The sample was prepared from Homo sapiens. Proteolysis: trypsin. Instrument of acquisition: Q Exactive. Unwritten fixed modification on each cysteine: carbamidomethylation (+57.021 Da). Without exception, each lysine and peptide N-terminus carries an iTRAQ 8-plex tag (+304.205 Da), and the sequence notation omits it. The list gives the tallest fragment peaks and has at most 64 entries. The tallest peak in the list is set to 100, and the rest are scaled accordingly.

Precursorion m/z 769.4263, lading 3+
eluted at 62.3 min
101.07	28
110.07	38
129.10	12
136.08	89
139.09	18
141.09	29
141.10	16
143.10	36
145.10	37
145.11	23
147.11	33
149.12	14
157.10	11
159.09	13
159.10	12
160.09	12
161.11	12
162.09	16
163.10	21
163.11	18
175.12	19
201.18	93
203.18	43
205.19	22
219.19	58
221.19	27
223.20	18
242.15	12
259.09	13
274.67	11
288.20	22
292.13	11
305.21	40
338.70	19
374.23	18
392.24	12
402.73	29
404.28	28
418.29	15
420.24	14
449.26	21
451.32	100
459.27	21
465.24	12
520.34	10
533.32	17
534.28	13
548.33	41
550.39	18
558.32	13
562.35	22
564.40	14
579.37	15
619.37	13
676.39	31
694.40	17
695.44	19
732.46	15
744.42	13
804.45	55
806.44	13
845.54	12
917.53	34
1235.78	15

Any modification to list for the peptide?
Modifications to report: none.

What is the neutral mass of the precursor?
Neutral mass: 2305.257 Da; formula: (m/z − 1.00728) × 3.

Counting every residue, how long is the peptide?
A total of 14 residues.

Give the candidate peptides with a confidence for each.
SGVQQLIQYYQDQK, near certain

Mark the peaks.
Imm-Q at 101.07; Imm-Y at 136.08; intact tag at 305.21; y3-H2O++ at 338.70; b1 at 392.24; y4-H2O++ at 402.73; b2 at 449.26; y1 at 451.32; a3 at 520.34; b3 at 548.33; y2-NH3 at 562.35; y2 at 579.37; b4 at 676.39; y3 at 694.40; b5 at 804.45; b6 at 917.53

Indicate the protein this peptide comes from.
Apolipoprotein F (APOF, Q13790), residues 251 to 264.

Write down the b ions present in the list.
b1, b2, b3, b4, b5 and b6.